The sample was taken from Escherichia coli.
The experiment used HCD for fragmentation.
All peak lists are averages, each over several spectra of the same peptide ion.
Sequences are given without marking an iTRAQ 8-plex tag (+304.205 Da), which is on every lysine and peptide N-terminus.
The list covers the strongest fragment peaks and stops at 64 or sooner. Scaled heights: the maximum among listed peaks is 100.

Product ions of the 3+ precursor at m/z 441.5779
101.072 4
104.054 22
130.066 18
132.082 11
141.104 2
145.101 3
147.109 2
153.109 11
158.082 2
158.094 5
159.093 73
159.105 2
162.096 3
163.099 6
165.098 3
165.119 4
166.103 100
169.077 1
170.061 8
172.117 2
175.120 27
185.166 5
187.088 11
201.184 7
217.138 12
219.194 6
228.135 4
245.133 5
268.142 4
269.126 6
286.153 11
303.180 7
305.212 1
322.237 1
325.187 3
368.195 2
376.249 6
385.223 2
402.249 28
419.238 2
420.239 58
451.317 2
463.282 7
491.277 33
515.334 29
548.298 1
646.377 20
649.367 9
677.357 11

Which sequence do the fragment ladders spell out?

The 3+ precursor ion, m/z 441.5779, has neutral mass 1321.712 Da.

We read the y series from the C-terminus, starting from water plus a proton (19.018):
y1 175.120: +156.102 = R
y2 303.180: +128.060 = Q
y3 402.249: +99.069 = V
y4 515.334: +113.085 = L/I
y5 646.377: +131.043 = M
Gap from the last y ion to MH+: 676.34 = an unread stretch

With a proton (1.007) as the starting point, the b ladder from the N-terminus reads:
b1 420.239: +419.232 = D with the terminal +304.21
b2 491.277: +71.038 = A
b3 677.357: +186.080 = W

Answer: the peptide is DAWMIVQR, with calculated mass 1321.712 Da. The masses do not tell L from I, so that choice is not read from the ladders.

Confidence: 0.99
Fragment annotation:
- 175.120: y1
- 303.180: y2
- 402.249: y3
- 515.334: y4
- 646.377: y5
- 420.239: b1
- 491.277: b2
- 677.357: b3
- 158.094: y1-NH3
- 286.153: y2-NH3
- 385.223: y3-NH3
- 463.282: a2
- 649.367: a3
- 217.138: internal-MI-CO
- 228.135: internal-VQ
- 245.133: internal-MI
- 101.072: immonium Q
- 104.054: immonium M
- 159.093: immonium W
- 305.212: whole tag